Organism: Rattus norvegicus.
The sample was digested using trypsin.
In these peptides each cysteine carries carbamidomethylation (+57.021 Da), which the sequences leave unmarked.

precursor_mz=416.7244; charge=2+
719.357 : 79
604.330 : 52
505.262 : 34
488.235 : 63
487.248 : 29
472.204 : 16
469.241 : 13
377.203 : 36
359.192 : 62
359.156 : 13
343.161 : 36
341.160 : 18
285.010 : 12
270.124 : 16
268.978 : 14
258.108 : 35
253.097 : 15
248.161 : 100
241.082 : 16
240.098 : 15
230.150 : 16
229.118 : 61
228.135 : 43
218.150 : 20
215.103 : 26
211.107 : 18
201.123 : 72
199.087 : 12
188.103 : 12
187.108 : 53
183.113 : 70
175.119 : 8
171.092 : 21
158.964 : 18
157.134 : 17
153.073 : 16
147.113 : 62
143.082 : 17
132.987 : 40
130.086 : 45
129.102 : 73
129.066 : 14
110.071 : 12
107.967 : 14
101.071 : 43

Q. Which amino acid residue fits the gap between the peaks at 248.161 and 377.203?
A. A gap of 129.042 fits glutamate (E), residue mass 129.043.

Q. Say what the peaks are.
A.
101.071	imm. Q
129.102	y1-H2O
130.086	y1-NH3
147.113	y1
187.108	DV-CO internal
201.123	a2
211.107	b2-H2O
215.103	DV internal
228.135	VQ internal
229.118	b2
230.150	y2-H2O
240.098	QE-H2O internal
248.161	y2
258.108	QE internal
343.161	DVQ internal
359.156	QET internal
359.192	y3-H2O
377.203	y3
472.204	DVQE internal
487.248	y4-H2O
488.235	y4-NH3
505.262	y4
604.330	y5
719.357	y6

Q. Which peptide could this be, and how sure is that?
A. LDVQETK (very high)

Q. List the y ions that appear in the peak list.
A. y1, y2, y3, y4, y5 and y6.

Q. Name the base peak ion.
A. For m/z 248.161, the assignment is y2: the last 2 residues (TK), charge 1+.

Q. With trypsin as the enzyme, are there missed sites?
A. Missed cleavages: none.

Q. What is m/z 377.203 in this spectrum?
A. The peak at m/z 377.203 is assigned to y3, which represents the last 3 residues (ETK), charge 1+.